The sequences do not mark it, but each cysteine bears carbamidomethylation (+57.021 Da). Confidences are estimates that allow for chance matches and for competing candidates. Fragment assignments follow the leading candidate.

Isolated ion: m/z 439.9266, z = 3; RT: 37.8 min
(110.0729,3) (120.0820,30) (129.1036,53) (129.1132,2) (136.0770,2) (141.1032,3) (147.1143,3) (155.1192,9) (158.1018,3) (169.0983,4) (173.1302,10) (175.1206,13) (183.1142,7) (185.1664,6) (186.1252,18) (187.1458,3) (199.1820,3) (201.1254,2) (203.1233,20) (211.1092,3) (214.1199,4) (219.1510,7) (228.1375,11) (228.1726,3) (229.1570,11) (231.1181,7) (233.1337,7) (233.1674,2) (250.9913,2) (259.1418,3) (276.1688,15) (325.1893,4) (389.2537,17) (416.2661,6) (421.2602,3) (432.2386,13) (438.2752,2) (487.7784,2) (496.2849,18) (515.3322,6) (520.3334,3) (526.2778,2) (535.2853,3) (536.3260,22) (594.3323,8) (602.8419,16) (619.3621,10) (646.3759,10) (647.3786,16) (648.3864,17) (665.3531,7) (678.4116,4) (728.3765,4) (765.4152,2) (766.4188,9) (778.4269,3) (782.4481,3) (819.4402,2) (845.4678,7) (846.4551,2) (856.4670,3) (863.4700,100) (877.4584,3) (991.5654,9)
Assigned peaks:
175.1206 → y1 +R
276.1688 → y2 +T
389.2537 → y3 +I
536.3260 → y4 +F
766.4188 → y6 +TE
863.4700 → y7 +P
432.2386 → y7++
991.5654 → y8 +K
496.2849 → y8++
602.8419 → y10++ +NV
228.1375 → b2 +IN
782.4481 → b7
259.1418 → y2-NH3
186.1252 → y3-H2O++
845.4678 → y7-H2O
487.7784 → y8-NH3++
594.3323 → y10-NH3++
211.1092 → b2-NH3
438.2752 → b4-NH3
219.1510 → b4-H2O++
765.4152 → b7-NH3
214.1199 → internal NV
228.1726 → internal VK
120.0820 → immonium F
129.1132 → immonium R
Candidate: INVKPTEFITR
Assignment confidence: 99%
Chemical formula: C60H100N16O17; Intensity explained: 56%; Taxon: Homo sapiens; Neutral mass: 1316.758 Da; Stretches of unproven order: T6-E7

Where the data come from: The sample comes from Homo sapiens. Fragmentation | HCD.